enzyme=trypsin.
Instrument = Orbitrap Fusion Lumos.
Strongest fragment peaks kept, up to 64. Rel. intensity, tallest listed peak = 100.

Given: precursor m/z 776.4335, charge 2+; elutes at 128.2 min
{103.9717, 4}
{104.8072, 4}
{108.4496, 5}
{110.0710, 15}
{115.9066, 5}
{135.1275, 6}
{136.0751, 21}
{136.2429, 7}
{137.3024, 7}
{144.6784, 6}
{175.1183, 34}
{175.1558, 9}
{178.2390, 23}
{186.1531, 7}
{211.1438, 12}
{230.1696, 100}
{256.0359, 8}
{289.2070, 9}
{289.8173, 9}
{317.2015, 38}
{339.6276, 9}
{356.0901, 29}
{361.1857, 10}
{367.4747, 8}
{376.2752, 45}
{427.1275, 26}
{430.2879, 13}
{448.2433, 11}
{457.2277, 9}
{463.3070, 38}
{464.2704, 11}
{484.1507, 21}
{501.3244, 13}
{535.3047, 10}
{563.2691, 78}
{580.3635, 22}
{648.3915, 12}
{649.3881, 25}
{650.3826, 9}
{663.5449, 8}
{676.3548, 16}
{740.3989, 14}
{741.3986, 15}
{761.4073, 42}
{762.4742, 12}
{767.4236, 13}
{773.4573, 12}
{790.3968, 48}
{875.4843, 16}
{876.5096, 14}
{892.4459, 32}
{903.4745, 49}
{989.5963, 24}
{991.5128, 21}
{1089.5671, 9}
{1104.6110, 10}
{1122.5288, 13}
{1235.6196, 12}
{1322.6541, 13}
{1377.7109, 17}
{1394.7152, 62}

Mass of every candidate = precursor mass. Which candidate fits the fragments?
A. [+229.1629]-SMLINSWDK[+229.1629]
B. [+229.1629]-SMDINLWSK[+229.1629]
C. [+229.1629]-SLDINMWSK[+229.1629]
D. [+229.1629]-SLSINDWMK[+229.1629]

The answer is B.

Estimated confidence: high, 99%
Fragment assignments:
cleaved tag 230.1696
b3 563.2691
b6 903.4745
b5 790.3968
y1 376.2752
b1 317.2015
y2 463.3070
y3 649.3881
y6 989.5963
a6 875.4843
b4 676.3548
y5 876.5096
parent-H2O++ 767.4236
y4 762.4742
b2 448.2433
y7 1104.6110
a1 289.2070
b7 1089.5671